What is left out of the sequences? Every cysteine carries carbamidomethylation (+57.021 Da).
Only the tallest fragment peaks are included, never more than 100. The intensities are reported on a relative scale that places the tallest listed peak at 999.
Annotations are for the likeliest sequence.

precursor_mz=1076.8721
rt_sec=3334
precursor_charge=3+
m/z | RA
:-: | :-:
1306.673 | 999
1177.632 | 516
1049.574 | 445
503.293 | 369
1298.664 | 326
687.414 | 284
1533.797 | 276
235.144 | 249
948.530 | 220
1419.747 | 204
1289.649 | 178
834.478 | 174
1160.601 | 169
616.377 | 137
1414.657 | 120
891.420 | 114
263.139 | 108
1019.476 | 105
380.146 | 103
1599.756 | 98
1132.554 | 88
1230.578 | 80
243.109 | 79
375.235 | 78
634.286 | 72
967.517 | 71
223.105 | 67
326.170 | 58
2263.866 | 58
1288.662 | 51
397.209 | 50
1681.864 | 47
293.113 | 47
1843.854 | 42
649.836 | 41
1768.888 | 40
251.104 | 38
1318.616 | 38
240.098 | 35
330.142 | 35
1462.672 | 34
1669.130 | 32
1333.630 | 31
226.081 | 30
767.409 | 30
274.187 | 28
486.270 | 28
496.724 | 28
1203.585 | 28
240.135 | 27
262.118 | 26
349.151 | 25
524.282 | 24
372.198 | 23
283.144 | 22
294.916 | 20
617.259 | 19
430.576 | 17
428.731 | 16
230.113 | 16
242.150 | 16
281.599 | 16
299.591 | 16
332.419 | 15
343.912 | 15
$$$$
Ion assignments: 274.187 = y2, 375.235 = y3, 503.293 = y4, 616.377 = y5, 687.414 = y6, 834.478 = y7, 948.530 = y8, 1049.574 = y9, 1177.632 = y10, 1306.673 = y11, 1419.747 = y12, 1533.797 = y13, 767.409 = y13++, 263.139 = b2, 634.286 = b5, 891.420 = b7, 1019.476 = b8, 1132.554 = b9, 1333.630 = b11, 486.270 = y4-NH3, 1160.601 = y10-NH3, 1288.662 = y11-H2O, 1289.649 = y11-NH3, 617.259 = b5-NH3, 235.144 = a2, 230.113 = internal QT, 242.150 = internal QL, 243.109 = internal NQ, 262.118 = internal FN, 293.113 = internal YE, 330.142 = internal SNQ, 349.151 = internal SFN
Possible sequences: {"VYENQKEQLSNQSFNIEQTNFAIQTVR": 0.99}
Modifications: none; Matched intensity: 76%; Bond coverage: 18 of 26; Protein match: Charged multivesicular body protein 5 (A0A3Q0KC76); Species: Schistosoma mansoni

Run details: Organism of origin: Schistosoma mansoni. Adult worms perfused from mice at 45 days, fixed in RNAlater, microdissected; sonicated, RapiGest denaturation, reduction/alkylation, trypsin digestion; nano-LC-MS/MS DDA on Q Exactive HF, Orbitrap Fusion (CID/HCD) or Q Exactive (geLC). Sample conditions: material: esophageal fragment; time: adult, 45 days after mouse infection. Cleaved with trypsin.